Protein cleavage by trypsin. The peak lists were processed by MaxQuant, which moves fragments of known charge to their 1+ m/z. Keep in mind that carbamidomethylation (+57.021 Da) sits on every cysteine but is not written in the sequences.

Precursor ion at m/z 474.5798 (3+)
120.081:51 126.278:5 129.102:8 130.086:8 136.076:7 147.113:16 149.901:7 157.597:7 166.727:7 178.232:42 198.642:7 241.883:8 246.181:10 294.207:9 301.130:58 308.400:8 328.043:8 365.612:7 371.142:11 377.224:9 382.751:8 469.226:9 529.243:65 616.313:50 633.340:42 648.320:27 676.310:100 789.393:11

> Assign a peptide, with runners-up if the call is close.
{"HYLDFIQQMVK": 0.99}

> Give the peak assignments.
147.113: y1
246.181: y2
377.224: y3
633.340: y5
301.130: b2
529.243: b4
676.310: b5
789.393: b6
129.102: y1-H2O
130.086: y1-NH3
616.313: y5-NH3
120.081: imm F
136.076: imm Y

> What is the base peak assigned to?
At m/z 676.310: b5, corresponding to the first 5 residues (HYLDF), charge 1+.

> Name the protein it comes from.
Dynein heavy chain, cytoplasmic (LOC118274050, A0A9R0EEP0, Spodoptera frugiperda), residues 3184 to 3194 (other genes whose proteins hold it: 2).

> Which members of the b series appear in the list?
b2, b4, b5 and b6.